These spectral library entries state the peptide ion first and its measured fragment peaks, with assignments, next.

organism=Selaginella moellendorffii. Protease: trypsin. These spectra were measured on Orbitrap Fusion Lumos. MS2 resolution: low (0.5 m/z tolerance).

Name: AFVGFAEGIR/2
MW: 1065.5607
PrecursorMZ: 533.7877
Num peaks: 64
175.15 4 y1
191.20 9 a2
219.20 20 b2
273.23 4
318.21 21 b3
319.37 4
345.35 12 y3
346.52 4
347.30 4 a4
369.28 3
375.29 8 b4
397.30 4
424.98 70 y8^2
434.60 3
442.98 3
466.65 11
467.63 3
468.47 6
474.40 14 y4
475.37 5 y4 iso1
476.46 3
477.43 4
480.21 4
494.41 7 a5
498.28 4
512.68 3
513.72 3
515.30 17
516.31 9
517.27 4
518.62 6
519.45 5
521.34 32
522.47 26
523.51 9
524.71 27
525.44 19
545.43 33 y5
546.42 9 y5 iso1
582.47 6
592.07 21
593.32 19
594.47 6
642.72 14
643.59 7
676.11 4
686.65 5
691.78 3
692.55 25 y6
693.64 12 y6 iso1
699.44 3
700.20 7
714.28 4
722.54 13 b7
723.49 6 b7 iso1
749.55 100 y7
750.55 40 y7 iso1
751.53 4
755.58 3
779.56 5 b8
848.62 67 y8
849.66 31 y8 iso1
892.64 20 b9
893.61 11 b9 iso1
Reliability: 99%

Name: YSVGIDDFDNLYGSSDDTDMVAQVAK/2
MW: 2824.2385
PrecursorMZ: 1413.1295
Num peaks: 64
516.45 5 y5
746.69 9 y7
919.63 6
962.74 8 y9
1036.52 5
1058.53 12
1060.80 6 y10-NH3
1077.81 11 y10
1108.58 5 b10-H2O
1127.07 8
1131.90 7
1139.96 7
1140.70 24
1141.35 22
1142.03 12
1142.85 9
1192.90 13 y11
1204.81 7
1211.62 7
1215.21 8
1215.97 8
1238.93 6 y23^2
1239.87 13 b11
1279.81 22 y12
1288.52 11 y24^2
1295.84 6
1308.19 12
1309.13 8
1314.92 5
1352.06 6
1356.07 6
1358.89 7
1360.29 11
1366.83 20 y13
1368.00 11 y13 iso1
1377.11 6
1381.10 7
1384.88 5 b12-H2O
1386.06 11
1387.21 9
1395.27 8
1396.06 8
1423.92 26 y14
1425.04 12 y14 iso1
1502.09 6
1525.85 9
1526.91 5
1532.44 5
1564.24 8
1587.00 33 y15
1587.89 31 y15 iso1
1589.01 8
1685.33 94
1686.19 100
1687.15 38
1700.08 9 y16
1701.09 6 y16 iso1
1752.19 6
1814.10 19 y17
1815.17 16 y17 iso1
1906.35 5
1907.21 6
1929.17 8 y18
1930.13 6 y18 iso1
Reliability: 99%

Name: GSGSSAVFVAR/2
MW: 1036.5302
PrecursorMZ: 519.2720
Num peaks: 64
233.27 4
246.28 3 y2
261.18 3 a4
281.11 14
288.26 3
289.28 4 b4
299.07 14
345.27 5 y3
358.20 3 b5-H2O
376.30 3 b5
415.13 3
417.33 4
429.38 6
438.55 3
447.29 6 b6
469.90 4
475.12 4
477.27 3
484.58 2
486.75 17
487.64 7
490.67 3
492.46 24 y4
493.43 9 y4 iso1
494.70 3
497.85 3
501.29 27
501.99 17
503.24 43
504.25 13
505.48 4
507.01 6
507.86 6
509.63 44
510.54 100 precursor-H2O^2
511.45 9
512.60 4
528.38 8 b7-H2O
532.40 3
546.38 5 b7
591.51 17 y5
592.48 6 y5 iso1
606.43 3
607.22 2
608.36 4
657.64 22
658.48 4
661.45 3
662.51 18 y6
663.45 7 y6 iso1
675.56 2
693.54 5 b8
721.58 3
722.51 5
749.52 13 y7
750.60 4 y7 iso1
774.56 4 b9-H2O
775.53 15
776.53 15
777.54 6
792.62 5 b9
836.53 3 y8
863.66 3 b10
893.74 3
Reliability: 99%

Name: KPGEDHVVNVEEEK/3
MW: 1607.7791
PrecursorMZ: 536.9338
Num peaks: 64
276.23 10 y2
299.22 8
332.77 8
368.33 9
373.58 9
382.32 26 b7^2
428.39 19
432.13 11 b8^2
444.10 8
472.29 13
488.88 10
489.63 10
490.57 11
494.52 9
499.50 8
503.00 13
504.25 26
510.43 8 b5-NH3
515.42 23
516.31 18
518.20 9
519.11 71
520.08 31
521.77 11
522.81 11
523.64 9
524.71 26
525.58 32
526.68 21
527.67 45
528.51 33
530.34 31
590.18 88
591.13 27
594.74 10
627.67 9
633.41 12 y5
639.65 20
640.55 12
644.47 12
654.53 9
658.91 9
664.48 37 b6
665.58 15 b6 iso1
666.73 11
667.60 36 b12^2
671.50 9
672.28 8
674.82 8
675.71 17
692.35 22
693.01 8
697.36 10
699.86 9
700.60 17
731.86 14
732.75 16
741.19 100 y13^2
742.05 17
747.54 37 y6
748.60 14 y6 iso1
759.63 9
846.62 45 y7
847.61 13 y7 iso1
Reliability: 99%

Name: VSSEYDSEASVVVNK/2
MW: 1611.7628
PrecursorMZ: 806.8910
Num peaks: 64
459.44 41 y4
554.53 18
558.65 23
591.27 14
592.06 18
605.48 14
640.58 31
641.42 28
642.63 19
645.57 31 y6
646.60 21
681.47 14 b6
705.18 48
708.82 14
711.68 14
712.59 14
714.02 27 y13^2
715.06 13
716.55 38 y7
717.64 18 y7 iso1
749.48 16
757.95 37
758.98 14
767.89 18
775.17 45
776.20 16
778.30 22
779.38 21
780.57 32
783.46 15
787.20 19
788.42 35
789.50 100
793.34 22
794.78 31
796.52 28
798.25 75 precursor-H2O^2
799.01 17
879.38 20 b8-H2O
882.66 14
883.67 19
897.60 15 b8
932.64 27 y9
933.61 17 y9 iso1
968.71 18
969.81 18
971.59 22
972.56 25
974.76 14
1037.68 20
1047.80 42 y10
1048.86 36
1136.86 27
1137.69 20
1154.70 20 b11
1181.92 34
1182.96 26
1210.83 45 y11
1211.93 44
1235.80 27
1236.89 17
1253.96 16
1254.81 20
1354.02 13
Reliability: 99%

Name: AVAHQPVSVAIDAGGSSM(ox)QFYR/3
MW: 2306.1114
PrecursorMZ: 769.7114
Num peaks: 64
338.25 17 y2
595.09 24 b12^2
596.32 24
613.44 15 y4
630.93 13
637.65 14
658.93 15
665.49 29
666.54 15
674.55 15 y12^2
683.59 43
684.60 26
687.72 23 b15^2
688.83 29
709.07 16
722.18 16
724.28 15
730.80 34
731.56 29
735.44 18
736.45 14
739.29 22
740.96 23
742.42 15
743.18 22
744.87 16
745.58 15
748.39 23
749.41 25
750.67 34
751.74 54
752.56 45
753.47 14
754.46 15
755.41 16
756.42 20
757.17 38
758.26 94
759.30 21
760.62 66 y5
761.73 20 y5 iso1
809.82 16
842.97 14
847.71 40 y6
848.59 35
852.28 20
855.60 100
856.65 51
857.79 27
883.31 40
912.28 14 b19^2
932.81 14
934.63 20 y7
955.37 15
976.86 13
985.91 69 b20^2
986.84 19
991.72 19 y8
992.73 16
1030.79 15
1048.73 35 y9
1049.74 25 y9 iso1
1067.46 45 b21^2
1068.24 15
Reliability: 99%